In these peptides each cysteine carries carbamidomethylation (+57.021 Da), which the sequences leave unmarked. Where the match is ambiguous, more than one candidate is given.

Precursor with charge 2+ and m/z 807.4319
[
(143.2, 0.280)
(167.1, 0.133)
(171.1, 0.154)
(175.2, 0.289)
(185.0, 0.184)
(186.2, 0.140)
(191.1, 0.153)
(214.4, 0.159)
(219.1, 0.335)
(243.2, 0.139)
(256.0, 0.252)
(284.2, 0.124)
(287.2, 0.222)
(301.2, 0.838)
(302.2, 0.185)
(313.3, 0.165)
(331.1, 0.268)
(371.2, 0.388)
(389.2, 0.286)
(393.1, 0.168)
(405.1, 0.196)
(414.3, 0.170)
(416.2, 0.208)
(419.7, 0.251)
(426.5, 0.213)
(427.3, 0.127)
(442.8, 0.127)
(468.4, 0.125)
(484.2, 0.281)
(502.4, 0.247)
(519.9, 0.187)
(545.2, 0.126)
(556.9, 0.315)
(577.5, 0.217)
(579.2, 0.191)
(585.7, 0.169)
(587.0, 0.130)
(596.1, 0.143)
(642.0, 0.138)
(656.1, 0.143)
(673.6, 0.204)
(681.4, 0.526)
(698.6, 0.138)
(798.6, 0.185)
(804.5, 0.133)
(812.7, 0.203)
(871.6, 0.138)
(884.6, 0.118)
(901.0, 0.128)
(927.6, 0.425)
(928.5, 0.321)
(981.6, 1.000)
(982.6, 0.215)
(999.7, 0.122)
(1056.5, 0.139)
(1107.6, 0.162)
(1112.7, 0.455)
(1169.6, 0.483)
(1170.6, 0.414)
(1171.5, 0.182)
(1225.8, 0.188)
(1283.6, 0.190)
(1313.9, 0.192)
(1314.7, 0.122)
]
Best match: SMLGIMPGHIYLPGK (99%)
Mods: none; Molecular formula: C74H120N18O18S2; Calculated mass: 1612.8469 Da; Precursor error: +1.4 ppm; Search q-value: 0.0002; Protein's organism: Methylorubrum extorquens; Neutral mass: 1612.849 Da; Order not shown by the fragments: S1-M2, G8-Y11, P13-K15
Marked peaks: [(981.6, "y9"), (301.2, "y3"), (1112.7, "y10"), (371.2, "b4-H2O"), (219.1, "b2"), (556.9, "y10^2"), (389.2, "b4"), (484.2, "b5-H2O"), (502.4, "b5"), (982.6, "y9 13C"), (1225.8, "y11"), (798.6, "p-H2O^2"), (414.3, "y4"), (191.1, "a2"), (642.0, "y12^2"), (698.6, "y13^2"), (442.8, "y8^2"), (284.2, "y3-NH3"), (884.6, "y8")]

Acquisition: Species sampled: Methylorubrum extorquens PA1. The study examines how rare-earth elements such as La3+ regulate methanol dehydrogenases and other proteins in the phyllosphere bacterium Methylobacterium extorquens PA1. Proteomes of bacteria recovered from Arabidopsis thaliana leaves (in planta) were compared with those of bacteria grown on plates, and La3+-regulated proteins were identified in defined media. Sample conditions: strain: PA1; material: bacterial cells. Digested with trypsin. Fragment spectra were generated by HCD and measured on Orbitrap Fusion. Fragments were measured at unit resolution, so match them within 0.5 m/z.